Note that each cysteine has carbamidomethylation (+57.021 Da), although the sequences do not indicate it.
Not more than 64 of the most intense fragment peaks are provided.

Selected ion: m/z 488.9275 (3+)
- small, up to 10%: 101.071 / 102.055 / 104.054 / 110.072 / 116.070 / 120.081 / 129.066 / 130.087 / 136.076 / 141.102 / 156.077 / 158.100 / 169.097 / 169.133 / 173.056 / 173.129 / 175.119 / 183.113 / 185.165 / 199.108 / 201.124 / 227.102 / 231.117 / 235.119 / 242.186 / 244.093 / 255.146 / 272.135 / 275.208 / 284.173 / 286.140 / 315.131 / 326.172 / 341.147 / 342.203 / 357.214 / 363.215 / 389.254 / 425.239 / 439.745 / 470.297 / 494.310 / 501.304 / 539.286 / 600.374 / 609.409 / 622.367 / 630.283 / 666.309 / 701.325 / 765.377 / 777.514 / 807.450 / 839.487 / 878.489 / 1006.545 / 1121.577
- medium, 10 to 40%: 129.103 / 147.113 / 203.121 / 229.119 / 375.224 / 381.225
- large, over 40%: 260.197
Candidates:
1. MVIDGAAGQQLPHK - firm
Modifications: none
Intensity explained: 38%
Bonds covered: 10 of 13
Precursor neutral mass: 1463.761 Da
Fragment annotation:
* 101.071 = imm(Q)
* 104.054 = imm(M)
* 110.072 = imm(H)
* 129.103 = y1-H2O
* 130.087 = y1-NH3
* 147.113 = y1
* 203.121 = a2
* 231.117 = b2
* 244.093 = int DGA
* 284.173 = y2
* 286.140 = int IDG
* 315.131 = int DGAA
* 363.215 = y3-H2O
* 381.225 = y3
* 439.745 = y8²⁺
* 494.310 = y4
* 622.367 = y5
* 807.450 = y7
* 878.489 = y8
* 1006.545 = y10
* 1121.577 = y11

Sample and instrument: Sample conditions: extract: ammonium bicarbonate protein extract, tryptic digest. Enzyme: trypsin. The instrument in this experiment was Q Exactive; ions were fragmented by HCD.